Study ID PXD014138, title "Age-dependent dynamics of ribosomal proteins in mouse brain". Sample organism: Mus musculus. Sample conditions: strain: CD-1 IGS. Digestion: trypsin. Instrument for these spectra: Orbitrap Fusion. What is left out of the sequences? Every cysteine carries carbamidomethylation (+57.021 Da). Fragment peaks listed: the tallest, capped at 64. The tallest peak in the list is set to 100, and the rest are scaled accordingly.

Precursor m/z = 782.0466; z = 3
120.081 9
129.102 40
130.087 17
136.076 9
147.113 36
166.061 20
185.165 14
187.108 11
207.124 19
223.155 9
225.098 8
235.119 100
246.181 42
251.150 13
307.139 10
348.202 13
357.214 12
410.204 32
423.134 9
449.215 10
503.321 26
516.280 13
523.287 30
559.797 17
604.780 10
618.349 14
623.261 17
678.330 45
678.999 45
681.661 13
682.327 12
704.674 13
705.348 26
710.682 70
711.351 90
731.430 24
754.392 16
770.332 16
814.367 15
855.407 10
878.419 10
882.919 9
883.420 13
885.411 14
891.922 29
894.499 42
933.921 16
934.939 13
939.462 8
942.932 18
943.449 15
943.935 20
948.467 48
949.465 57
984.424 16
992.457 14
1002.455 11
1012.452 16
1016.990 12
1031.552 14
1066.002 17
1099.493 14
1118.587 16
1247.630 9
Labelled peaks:
147.113  y1
246.181  y2
503.321  y4
618.349  y5
731.430  y6
894.499  y7
1031.552  y8
516.280  y8^2
1118.587  y9
559.797  y9^2
1247.630  y10
754.392  y12^2
891.922  y14^2
948.467  y15^2
1016.990  y16^2
678.330  y16^3
710.682  y17^3
449.215  b4
984.424  b8
129.102  y1-H2O
130.087  y1-NH3
357.214  y3-H2O
882.919  y14-H2O^2
883.420  y14-NH3^2
939.462  y15-H2O^2
604.780  b10-H2O^2
187.108  a2
348.202  internal PHL
423.134  internal CDF
623.261  internal PHLCD
770.332  internal PHLCDF
120.081  imm(F)
136.076  imm(Y)
Best match: VDPHLCDFLESHYLDKEVK, 0.99
PTMs: only the fixed ones; Molecular formula: C105H158N26O33S; Cleavages seen: 15 of 18; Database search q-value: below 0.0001; From protein: Ferritin (Q3THE6); Neutral mass: 2343.118 Da